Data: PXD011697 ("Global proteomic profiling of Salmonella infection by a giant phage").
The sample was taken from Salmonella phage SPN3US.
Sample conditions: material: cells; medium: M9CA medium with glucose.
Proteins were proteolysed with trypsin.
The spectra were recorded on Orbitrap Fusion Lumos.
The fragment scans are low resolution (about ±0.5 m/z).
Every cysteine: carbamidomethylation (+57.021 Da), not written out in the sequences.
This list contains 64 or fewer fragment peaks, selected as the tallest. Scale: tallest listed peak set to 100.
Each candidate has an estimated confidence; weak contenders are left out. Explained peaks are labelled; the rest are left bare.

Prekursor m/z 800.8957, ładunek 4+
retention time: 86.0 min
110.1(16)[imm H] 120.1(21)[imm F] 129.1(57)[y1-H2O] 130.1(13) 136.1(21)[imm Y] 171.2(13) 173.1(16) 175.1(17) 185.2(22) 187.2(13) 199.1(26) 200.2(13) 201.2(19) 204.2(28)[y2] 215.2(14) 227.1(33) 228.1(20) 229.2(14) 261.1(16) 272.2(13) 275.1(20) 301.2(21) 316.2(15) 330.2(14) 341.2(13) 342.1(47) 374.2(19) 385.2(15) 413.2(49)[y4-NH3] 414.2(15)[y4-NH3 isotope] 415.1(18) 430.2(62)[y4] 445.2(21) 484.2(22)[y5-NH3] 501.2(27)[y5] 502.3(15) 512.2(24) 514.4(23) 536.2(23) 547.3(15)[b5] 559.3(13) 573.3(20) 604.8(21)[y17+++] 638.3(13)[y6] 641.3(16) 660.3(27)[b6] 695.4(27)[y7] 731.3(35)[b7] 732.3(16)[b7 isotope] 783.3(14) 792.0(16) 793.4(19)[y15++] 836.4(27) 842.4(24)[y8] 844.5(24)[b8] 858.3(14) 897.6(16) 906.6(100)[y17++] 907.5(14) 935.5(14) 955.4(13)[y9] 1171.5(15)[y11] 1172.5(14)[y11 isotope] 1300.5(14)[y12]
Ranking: {"SAKPYLALNCASIPEDAVESELFGHAPEGK": "firm, 99%"}
Mods: only the fixed ones
Chemical formula: C141H218N36O47S
Mass error: +1.3 ppm
Cleavages seen: 15 of 29
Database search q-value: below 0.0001
Stretches of unproven order: S1-Y5, N9-I13, P14-E15, D16-V18, S20-E21, P27-E28, G29-K30